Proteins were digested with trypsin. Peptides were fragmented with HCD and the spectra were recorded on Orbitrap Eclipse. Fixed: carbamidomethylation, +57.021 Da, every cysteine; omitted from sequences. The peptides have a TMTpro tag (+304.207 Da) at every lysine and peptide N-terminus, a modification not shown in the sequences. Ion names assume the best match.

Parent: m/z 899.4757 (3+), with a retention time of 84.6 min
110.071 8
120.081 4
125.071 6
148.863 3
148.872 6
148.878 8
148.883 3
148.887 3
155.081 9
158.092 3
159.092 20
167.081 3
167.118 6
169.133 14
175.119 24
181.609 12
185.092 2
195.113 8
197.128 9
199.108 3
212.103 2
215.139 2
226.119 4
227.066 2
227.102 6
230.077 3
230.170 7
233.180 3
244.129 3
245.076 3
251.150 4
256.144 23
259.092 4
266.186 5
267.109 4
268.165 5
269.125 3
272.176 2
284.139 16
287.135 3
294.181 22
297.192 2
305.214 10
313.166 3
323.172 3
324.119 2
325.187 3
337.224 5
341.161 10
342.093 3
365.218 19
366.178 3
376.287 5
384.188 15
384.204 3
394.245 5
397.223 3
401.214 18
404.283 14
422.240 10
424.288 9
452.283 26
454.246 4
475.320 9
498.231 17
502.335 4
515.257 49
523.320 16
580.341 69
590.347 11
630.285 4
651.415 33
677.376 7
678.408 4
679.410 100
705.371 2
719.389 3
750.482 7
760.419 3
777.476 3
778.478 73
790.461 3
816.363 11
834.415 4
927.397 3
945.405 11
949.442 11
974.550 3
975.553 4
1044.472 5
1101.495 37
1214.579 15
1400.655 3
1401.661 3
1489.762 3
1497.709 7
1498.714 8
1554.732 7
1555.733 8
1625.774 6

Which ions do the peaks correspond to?
175.12  y1 +R
401.21  y3 +PE
515.26  y4 +N
630.29  y5 +D
816.36  y6 +W
945.41  y7 +E
1044.47  y8 +V
1101.50  y9 +G
1214.58  y10 +L
1400.66  y11 +W
1497.71  y12 +P
1554.73  y13 +G
1625.77  y14 +A
452.28  b1 +F
523.32  b2 +A
580.34  b3 +G
679.41  b4 +V
778.48  b5 +V
158.09  y1-NH3
287.14  y2-NH3
384.19  y3-NH3
498.23  y4-NH3
927.40  y7-H2O
424.29  a1
651.42  a4
750.48  a5
155.08  int(GP)
167.12  int(PP-CO)
169.13  int(VP-CO)
195.11  int(PP)
197.13  int(VP)
199.11  int(PE-CO)
212.10  int(NP)
226.12  int(AGP)
227.10  int(PE)
230.08  int(DN)
256.14  int(PW-CO)
268.17  int(PVA)
284.14  int(PW)
294.18  int(VPP)
325.19  int(PVAG)
341.16  int(GPW)
365.22  int(PPVA)
397.22  int(PWL)
422.24  int(PPVAG)
454.25  int(GPWL)
120.08  imm. F
159.09  imm. W
305.21  whole tag
1401.66  y11 isotope
1498.71  y12 isotope
1555.73  y13 isotope

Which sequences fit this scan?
{"FAGVVPPVAGPWLGVEWDNPER": 0.99}
Probable co-eluting peptide: VADEDDVDNEEAALLHEEATM[Oxidation]TIEELLTR (4+, m/z 898.69): b2 475.32, y4 502.34, b3 590.35, b4 719.39, y6 760.42, b5 834.42, b6 949.44, y8 974.55